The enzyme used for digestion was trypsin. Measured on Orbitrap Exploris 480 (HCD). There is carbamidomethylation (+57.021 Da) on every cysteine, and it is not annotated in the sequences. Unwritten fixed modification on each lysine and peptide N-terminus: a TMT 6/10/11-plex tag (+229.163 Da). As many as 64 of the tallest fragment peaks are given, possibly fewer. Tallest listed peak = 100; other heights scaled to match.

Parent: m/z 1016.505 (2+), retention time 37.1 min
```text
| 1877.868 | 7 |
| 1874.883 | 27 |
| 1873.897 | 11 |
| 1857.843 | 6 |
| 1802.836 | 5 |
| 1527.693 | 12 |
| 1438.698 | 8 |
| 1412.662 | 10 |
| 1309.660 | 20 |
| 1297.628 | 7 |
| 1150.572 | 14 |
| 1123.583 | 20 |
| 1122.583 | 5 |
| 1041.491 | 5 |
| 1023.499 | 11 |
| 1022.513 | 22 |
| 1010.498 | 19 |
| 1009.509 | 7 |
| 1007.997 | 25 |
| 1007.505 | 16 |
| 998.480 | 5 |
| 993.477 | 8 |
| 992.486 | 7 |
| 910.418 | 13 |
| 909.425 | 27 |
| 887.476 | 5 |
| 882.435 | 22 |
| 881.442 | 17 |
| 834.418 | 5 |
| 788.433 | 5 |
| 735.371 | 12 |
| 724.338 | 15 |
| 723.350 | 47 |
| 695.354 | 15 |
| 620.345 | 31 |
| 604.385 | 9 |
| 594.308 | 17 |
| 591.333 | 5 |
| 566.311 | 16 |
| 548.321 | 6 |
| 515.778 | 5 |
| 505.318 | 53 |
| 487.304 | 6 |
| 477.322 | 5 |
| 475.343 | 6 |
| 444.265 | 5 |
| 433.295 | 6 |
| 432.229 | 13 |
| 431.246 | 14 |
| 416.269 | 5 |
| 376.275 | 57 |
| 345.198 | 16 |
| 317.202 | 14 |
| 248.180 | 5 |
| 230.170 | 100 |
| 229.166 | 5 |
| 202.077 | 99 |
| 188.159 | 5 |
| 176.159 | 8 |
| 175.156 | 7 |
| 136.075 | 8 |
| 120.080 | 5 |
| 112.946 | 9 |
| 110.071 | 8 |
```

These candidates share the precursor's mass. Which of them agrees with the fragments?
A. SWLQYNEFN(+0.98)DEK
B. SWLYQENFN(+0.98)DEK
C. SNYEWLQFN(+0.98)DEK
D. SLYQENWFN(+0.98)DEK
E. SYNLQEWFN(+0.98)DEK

Choose C, SNYEWLQFN(+0.98)DEK. For the b and y ions, the match counts are 10 for A, 10 for B, 19 for C, 10 for D and 12 for E.

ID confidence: 99%
Fragment matches:
ion	m/z
immonium F	120.080
immonium Y	136.075
whole tag	230.170
b1	317.202
y1	376.275
b2	431.246
y2-H2O	487.304
y2	505.318
a3	566.311
b3	594.308
y3	620.345
a4	695.354
b4	723.350
y4	735.371
y5	882.435
b5	909.425
y6-H2O	992.486
y6-NH3	993.477
prec-H2O 2+	1007.505
prec-NH3 2+	1007.997
y6	1010.498
b6	1022.513
a7	1122.583
y7	1123.583
b7	1150.572
b8	1297.628
y8	1309.660
b9	1412.662
y9	1438.698
b10	1527.693